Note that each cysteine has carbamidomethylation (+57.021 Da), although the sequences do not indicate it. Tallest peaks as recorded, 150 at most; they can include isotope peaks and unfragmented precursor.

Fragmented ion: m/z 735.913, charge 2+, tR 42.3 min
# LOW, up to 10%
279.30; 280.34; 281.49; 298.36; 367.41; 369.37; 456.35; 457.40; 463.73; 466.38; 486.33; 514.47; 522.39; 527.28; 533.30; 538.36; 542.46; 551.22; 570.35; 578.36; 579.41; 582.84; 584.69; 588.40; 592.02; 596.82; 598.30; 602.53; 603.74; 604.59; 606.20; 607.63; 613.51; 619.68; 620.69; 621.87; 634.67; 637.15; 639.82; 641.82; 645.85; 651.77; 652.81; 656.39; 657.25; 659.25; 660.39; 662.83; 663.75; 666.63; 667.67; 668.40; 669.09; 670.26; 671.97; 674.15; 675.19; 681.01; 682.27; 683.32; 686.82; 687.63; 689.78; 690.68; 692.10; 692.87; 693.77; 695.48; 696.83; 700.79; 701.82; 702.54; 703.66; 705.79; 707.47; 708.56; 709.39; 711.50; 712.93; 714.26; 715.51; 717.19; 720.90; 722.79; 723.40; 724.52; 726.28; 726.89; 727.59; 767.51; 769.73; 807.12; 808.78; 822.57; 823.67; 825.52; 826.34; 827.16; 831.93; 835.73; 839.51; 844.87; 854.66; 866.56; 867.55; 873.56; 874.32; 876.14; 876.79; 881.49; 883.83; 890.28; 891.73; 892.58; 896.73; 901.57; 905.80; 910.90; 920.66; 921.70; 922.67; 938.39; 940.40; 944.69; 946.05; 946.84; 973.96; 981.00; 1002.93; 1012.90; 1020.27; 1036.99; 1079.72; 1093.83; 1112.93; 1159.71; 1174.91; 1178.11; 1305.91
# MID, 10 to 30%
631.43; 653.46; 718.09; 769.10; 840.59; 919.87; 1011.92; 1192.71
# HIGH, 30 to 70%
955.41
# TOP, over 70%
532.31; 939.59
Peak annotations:
279.30	y2+
532.31	y5+
631.43	y6+
873.56	y8+
944.69	y9+
527.28	b5+
598.30	b6+
840.59	b8+
939.59	b9+
1192.71	b12+
1305.91	b13+
709.39	b7-H2O+
921.70	b9-H2O+
533.30	y5+ isotope
922.67	b9-H2O+ isotope
940.40	b9+ isotope
Proposed peptides:
1. IDQGIAELVPGVLF: 99%
PTMs: none
Molecular formula: C69H111N15O20
Explained intensity: 43%
Bond coverage: 6 of 13
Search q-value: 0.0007
Organism: Homo sapiens
Precursor neutral mass: 1469.811 Da

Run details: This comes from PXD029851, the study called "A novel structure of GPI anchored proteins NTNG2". The sample was prepared from Homo sapiens. The study examines which ethanolamine-phosphate on the GPI glycan (on the second or third mannose) bridges the GPI-anchored protein NTNG2. HA-tagged NTNG2 expressed in Expi293F cells was released by PI-PLC, purified, and its C-terminal GPI-linked peptide was characterised by LC-MS/MS. A single run is deposited. Sample details: strain: Expi293F; material: purified protein from PI-PLC-released cell supernatant; genotype: transient expression of HA-NTNG2; extract: HA affinity purification, in-gel chymotrypsin digest. Digestion protease: chymotrypsin. Acquisition was done on LTQ Orbitrap Velos. MS2 resolution: low (0.5 m/z tolerance).